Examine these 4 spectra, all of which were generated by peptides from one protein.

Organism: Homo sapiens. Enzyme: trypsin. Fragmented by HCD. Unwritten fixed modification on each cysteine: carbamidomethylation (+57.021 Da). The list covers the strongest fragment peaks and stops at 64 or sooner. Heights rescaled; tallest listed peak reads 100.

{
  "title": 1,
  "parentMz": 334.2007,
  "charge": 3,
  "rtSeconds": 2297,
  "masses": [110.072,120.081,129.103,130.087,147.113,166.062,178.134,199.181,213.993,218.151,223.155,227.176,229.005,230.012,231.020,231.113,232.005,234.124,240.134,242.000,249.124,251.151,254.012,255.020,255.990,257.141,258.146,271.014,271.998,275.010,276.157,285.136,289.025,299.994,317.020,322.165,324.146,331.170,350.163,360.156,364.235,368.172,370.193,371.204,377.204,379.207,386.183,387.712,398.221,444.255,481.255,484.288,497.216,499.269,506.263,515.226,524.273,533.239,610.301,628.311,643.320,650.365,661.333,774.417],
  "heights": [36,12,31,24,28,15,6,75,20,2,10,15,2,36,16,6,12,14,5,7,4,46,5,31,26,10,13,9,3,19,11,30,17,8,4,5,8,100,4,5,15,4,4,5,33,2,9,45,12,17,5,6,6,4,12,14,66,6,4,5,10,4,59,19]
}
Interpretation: LILHFTQ[Deamidated]K
How sure: 0.99
Close rivals: n/a
Peak labels:
ion	m/z
y5^2	331.170
a2	199.181
y4	524.273
y5	661.333
internal LH	251.151
y6^2	387.712
imm(H)	110.072
y3	377.204
y1-H2O	129.103
internal HF	285.136
y1	147.113
y1-NH3	130.087
y6	774.417
y7^2	444.255
internal ILH	364.235
b2	227.176
internal HFTQ[Deamidated]	515.226
y2-H2O	258.146
internal LHF	398.221
imm(F)	120.081
y4-H2O	506.263
y2	276.157
internal HF-CO	257.141
y5-H2O	643.320
internal LH-CO	223.155
internal HFT	386.183
internal FT-H2O	231.113
y5-H2O^2	322.165
internal LHFT	499.269
internal FT	249.124
internal HFT-H2O	368.172

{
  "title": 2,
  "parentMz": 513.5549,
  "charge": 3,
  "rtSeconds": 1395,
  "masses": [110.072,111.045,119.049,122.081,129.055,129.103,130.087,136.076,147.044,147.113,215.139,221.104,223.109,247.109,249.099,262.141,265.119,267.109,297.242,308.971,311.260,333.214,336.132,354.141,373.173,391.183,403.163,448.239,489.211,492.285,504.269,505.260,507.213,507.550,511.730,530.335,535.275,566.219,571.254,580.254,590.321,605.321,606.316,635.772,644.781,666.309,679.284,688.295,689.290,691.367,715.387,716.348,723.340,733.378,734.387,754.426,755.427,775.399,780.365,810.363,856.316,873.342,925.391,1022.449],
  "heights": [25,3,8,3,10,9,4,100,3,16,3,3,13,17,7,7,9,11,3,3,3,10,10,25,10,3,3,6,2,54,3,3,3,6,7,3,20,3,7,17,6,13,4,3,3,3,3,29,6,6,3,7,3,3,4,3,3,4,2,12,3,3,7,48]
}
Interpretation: YSQ[Deamidated]HPDSGMSDSVK
How sure: 0.99
Close rivals: n/a
Peak labels:
ion	m/z
imm(Y)	136.076
y10	1022.449
y13^2	688.295
internal SQ[Deamidated]H	354.141
imm(H)	110.072
y5	535.275
y11^2	580.254
y1	147.113
a2	223.109
y8	810.363
internal Q[Deamidated]H	267.109
y3	333.214
internal SQ[Deamidated]H-H2O	336.132
y1-H2O	129.103
y11-H2O^2	571.254
y10^2	511.730
y9	925.391
precursor-H2O^3	507.550
y4	448.239
y1-NH3	130.087
b8	873.342
y6	666.309
y7	723.340
b8-NH3	856.316
y13-H2O^2	679.284
y12-H2O^2	635.772
y12^2	644.781

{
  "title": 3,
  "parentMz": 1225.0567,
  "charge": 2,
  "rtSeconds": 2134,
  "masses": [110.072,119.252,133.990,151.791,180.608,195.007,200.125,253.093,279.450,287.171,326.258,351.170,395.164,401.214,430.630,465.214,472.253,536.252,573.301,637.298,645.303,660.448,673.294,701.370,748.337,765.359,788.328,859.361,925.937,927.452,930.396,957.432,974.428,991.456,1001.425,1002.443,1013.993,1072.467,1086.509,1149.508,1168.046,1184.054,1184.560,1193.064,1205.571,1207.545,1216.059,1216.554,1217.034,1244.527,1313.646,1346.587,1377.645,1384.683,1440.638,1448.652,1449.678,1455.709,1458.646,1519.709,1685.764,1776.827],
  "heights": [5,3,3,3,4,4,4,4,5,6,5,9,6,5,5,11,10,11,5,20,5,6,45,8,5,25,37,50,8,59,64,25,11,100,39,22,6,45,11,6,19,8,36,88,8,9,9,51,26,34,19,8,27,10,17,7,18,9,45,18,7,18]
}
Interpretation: DYSGLHDAAAAGDTLPEGATANGM[Oxidation]K
How sure: 0.99
Close rivals: n/a
Peak labels:
ion	m/z
y10	991.456
b9	930.396
y10-CH4SO	927.452
precursor-NH3^2	1216.554
b8	859.361
b11	1072.467
b6	673.294
b15	1458.646
b10	1001.425
b7	788.328
b13	1244.527
y14	1377.645
b20^2	957.432
y8	765.359
y6	637.298
y16	1519.709
y19	1776.827
b15-H2O	1440.638
y10-NH3	974.428
y5	536.252
y4	465.214
y5-CH4SO	472.253
y15-CH4SO	1384.683
precursor-H2O^2	1216.059
y16-CH4SO	1455.709
y3	351.170
y12	1205.571
y21^2	1013.993
y3-CH4SO	287.171
a6	645.303
imm(H)	110.072
y6-CH4SO	573.301
y8-NH3	748.337
y4-CH4SO	401.214
internal HD	253.093

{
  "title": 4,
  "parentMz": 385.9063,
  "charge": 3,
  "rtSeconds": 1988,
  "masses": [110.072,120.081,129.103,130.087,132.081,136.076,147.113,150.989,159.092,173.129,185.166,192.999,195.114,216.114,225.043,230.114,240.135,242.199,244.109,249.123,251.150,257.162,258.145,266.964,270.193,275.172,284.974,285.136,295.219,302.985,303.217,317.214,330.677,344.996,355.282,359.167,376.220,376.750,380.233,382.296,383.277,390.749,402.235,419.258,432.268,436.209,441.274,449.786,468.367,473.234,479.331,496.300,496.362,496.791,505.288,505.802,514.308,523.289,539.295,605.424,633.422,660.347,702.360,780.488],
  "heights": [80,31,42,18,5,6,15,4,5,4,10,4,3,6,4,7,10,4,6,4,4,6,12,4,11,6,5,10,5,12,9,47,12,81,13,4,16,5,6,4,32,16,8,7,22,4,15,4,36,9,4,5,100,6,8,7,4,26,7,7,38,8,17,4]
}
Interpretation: RLILHFTQK
How sure: 0.99
Close rivals: n/a
Peak labels:
ion	m/z
b4	496.362
imm(H)	110.072
b5^2	317.214
y1-H2O	129.103
b5	633.422
a4	468.367
b3	383.277
imm(F)	120.081
y4	523.289
b7-H2O^2	432.268
y1-NH3	130.087
b6^2	390.749
y3	376.220
y1	147.113
b7^2	441.274
a3	355.282
y2-NH3	258.145
y5^2	330.677
b2	270.193
internal HF	285.136
y5	660.347
a5	605.424
internal TQ	230.114
y2-H2O	257.162
precursor-NH3^3	380.233
y2	275.172
b8-NH3^2	496.791
b8-H2O^2	496.300
internal FT	249.123
b4-NH3	479.331
a2	242.199
b6	780.488
internal LH	251.150

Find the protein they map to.
Solute carrier family 22 member 23 (SLC22A23, A1A5C7).

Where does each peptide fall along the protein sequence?
RLILHFTQK (381-389), LILHFTQK (382-389), YSQHPDSGMSDSVK (520-533), DYSGLHDAAAAGDTLPEGATANGMK (660-684).

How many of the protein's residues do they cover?
Covered: 48 of 686 residues = 7%.